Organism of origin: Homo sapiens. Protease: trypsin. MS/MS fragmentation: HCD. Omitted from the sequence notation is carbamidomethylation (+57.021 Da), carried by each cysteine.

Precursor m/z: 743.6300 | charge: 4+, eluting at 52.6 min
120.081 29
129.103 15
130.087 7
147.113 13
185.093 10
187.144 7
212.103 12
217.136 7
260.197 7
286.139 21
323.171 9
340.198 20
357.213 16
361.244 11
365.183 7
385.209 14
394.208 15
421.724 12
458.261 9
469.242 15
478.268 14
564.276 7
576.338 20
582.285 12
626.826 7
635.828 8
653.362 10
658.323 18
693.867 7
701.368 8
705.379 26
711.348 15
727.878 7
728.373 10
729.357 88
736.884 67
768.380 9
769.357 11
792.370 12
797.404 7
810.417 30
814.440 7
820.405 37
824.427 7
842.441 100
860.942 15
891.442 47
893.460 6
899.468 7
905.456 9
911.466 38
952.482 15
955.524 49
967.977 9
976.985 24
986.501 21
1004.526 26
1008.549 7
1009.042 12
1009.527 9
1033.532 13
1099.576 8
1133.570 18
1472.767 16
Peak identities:
mz,ion
147.113,y1
260.197,y2
361.244,y3
576.338,y5
705.379,y6
820.405,y7
891.442,y8
1004.526,y9
1133.570,y10
1472.767,y13
736.884,y13^2+
810.417,y14^2+
860.942,y15^2+
911.466,y16^2+
976.985,y17^2+
1033.532,y18^2+
129.103,y1-18
130.087,y1-17
727.878,y13-18^2+
728.373,y13-17^2+
967.977,y17-18^2+
323.171,b4-64
394.208,b5-64
582.285,b7-64
729.357,b8-64
842.441,b9-64
955.524,b10-64
212.103,internal PN
340.198,internal PNK
469.242,internal PNKE
653.362,internal PNKELA
120.081,imm F
ID: PAM[Oxidation]AATSFILMTTFPNKELADESQTLK
Certainty: confident
Modifications: oxidation on M3
Calculated mass: 2970.4718 Da
Mass error: +6.4 ppm
Intensity explained: 71%
Organism: Homo sapiens
Order taken from the database: P1-I9, P15-K17, S23-Q24